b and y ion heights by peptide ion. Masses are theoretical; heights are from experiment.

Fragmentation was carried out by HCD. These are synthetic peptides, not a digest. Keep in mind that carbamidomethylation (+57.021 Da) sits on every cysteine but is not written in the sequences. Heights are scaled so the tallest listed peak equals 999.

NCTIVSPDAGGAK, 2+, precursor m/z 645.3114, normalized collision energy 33
147.113	40	y1
218.150	30	y2
275.081	879	b2
275.171	70	y3
308.158	20	y7++
332.193	150	y4
376.129	260	b3
403.230	330	y5
489.213	60	b4
518.257	60	y6
588.281	20	b5
615.310	649	y7
702.342	919	y8
801.410	999	y9
914.494	400	y10
1015.542	440	y11

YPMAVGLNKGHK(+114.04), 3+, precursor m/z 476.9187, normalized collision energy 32
261.123	280	b2
261.156	460	y1
349.191	70	y5++
392.164	70	b3
398.215	390	y2
405.733	170	y6++
434.243	350	y7++
455.236	420	y3
463.201	120	b4
483.778	340	y8++
519.296	849	y9++
583.331	250	y4
584.816	959	y10++
633.343	619	y11++
697.374	430	y5
810.458	340	y6
867.480	999	y7
966.548	350	y8
1037.585	370	y9

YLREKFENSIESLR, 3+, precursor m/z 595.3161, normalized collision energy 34
175.119	240	y1
277.155	80	b2
288.203	50	y2
375.235	400	y3
419.235	130	b6++
433.256	90	b3
483.756	280	b7++
504.278	999	y4
540.777	50	b8++
562.298	100	b4
584.293	130	b9++
617.362	559	y5
690.393	270	b5
704.394	659	y6
754.397	60	y12++
818.437	460	y7
837.462	110	b6
947.479	140	y8
966.504	140	b7
1080.547	70	b8

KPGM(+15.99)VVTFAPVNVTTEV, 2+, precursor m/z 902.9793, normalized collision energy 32
118.086	10	y1
226.155	70	b2
247.129	90	y2
283.176	40	b3
348.177	80	y3
449.224	70	y4
474.255	100	b9++
522.781	240	b10++
529.280	40	b5
572.315	100	b11++
628.349	100	b6
629.337	200	b12++
678.871	310	b13++
729.396	130	b7
858.457	70	y8
876.465	200	b8
929.494	60	y9
947.502	999	b9
1143.623	270	b11
1257.666	210	b12
1356.734	130	b13
1457.782	40	b14

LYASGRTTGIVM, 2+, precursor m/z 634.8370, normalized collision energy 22
150.058	180	y1
249.127	480	y2
277.155	390	b2
348.192	130	b3
454.235	60	b9++
510.777	340	b10++
560.311	470	b11++
578.295	60	y11++
777.429	30	y7
834.450	100	y8
850.442	40	b8
907.463	140	b9
921.482	240	y9
992.519	689	y10
1020.547	999	b10
1119.616	260	b11
1155.583	50	y11